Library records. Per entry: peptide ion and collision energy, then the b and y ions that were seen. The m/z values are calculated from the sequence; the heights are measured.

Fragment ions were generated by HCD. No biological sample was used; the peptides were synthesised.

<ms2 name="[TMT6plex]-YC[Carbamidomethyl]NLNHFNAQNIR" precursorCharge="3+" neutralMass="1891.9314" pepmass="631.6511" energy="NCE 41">
<productMz>667.307 715.385 175.119 862.453 553.264 894.434 393.234 780.391 601.342 516.250 288.203 530.305 402.246 999.512 682.324 500.260 646.806 1113.555 589.784 1031.493</productMz>
<RelativeIntensity>999 669 609 569 549 539 519 410 310 150 140 140 130 100 50 40 40 40 20 20</RelativeIntensity>
<annotation>"b3+" "y6+" "y1+" "y7+" "b2+" "b5+" "b1+" "b4+" "y5+" "b6++" "y2+" "y4+" "y3+" "y8+" "b9++" "y8++" "b8++" "y9+" "b7++" "b6+"</annotation>
</ms2>

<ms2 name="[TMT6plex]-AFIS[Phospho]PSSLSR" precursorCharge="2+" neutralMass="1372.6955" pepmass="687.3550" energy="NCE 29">
<productMz>646.352 301.207 175.119 448.276 561.360 462.267 375.235 262.151 813.350 549.299 728.358 1073.503</productMz>
<RelativeIntensity>999 190 160 120 100 70 60 50 20 10 10 10</RelativeIntensity>
<annotation>"y6+" "b1+" "y1+" "b2+" "b3+" "y4+" "y3+" "y2+" "y7+" "y5+" "b4+" "y9+"</annotation>
</ms2>

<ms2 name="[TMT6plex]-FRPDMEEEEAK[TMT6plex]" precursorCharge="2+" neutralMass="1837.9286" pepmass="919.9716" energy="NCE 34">
<productMz>745.419 1094.524 447.313 376.276 533.340 1306.603 576.355 1392.630 705.398 834.441 1134.545 1005.503 1263.588 876.460 731.856 1463.667 630.393</productMz>
<RelativeIntensity>999 599 290 280 280 240 150 140 110 100 100 80 80 50 40 40 30</RelativeIntensity>
<annotation>"b4+" "y7+" "y2+" "y1+" "b2+" "y9+" "y3+" "b9+" "y4+" "y5+" "b7+" "b6+" "b8+" "b5+" "y10++" "b10+" "b3+"</annotation>
</ms2>

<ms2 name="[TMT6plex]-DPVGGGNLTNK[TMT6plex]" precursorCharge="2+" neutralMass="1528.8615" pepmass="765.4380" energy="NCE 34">
<productMz>345.197 1185.679 376.276 591.366 989.558 490.319 541.318 593.343 442.250 826.426 598.340 704.450 932.536 655.361 939.510 818.493 875.515 712.383 1040.557 1088.626 1154.600</productMz>
<RelativeIntensity>999 230 170 150 150 130 120 90 70 70 60 50 50 40 40 30 30 20 20 20 20</RelativeIntensity>
<annotation>"b1+" "y10+" "y1+" "y3+" "y8+" "y2+" "b3+" "y10++" "b2+" "b7+" "b4+" "y4+" "y7+" "b5+" "b8+" "y5+" "y6+" "b6+" "b9+" "y9+" "b10+"</annotation>
</ms2>

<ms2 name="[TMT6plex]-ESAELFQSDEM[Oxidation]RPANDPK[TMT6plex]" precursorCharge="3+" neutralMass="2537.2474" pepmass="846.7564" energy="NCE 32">
<productMz>473.328 1033.470 359.213 646.325 651.837 759.409 870.488 376.276 446.245 587.316 834.890 906.477 1236.595 517.282</productMz>
<RelativeIntensity>999 255 78 78 78 78 59 39 39 39 39 39 39 20</RelativeIntensity>
<annotation>"y2+" "b16++" "b1+" "b4+" "y9++" "b5+" "y6+" "y1+" "b2+" "y8++" "b12++" "b6+" "b9+" "b3+"</annotation>
</ms2>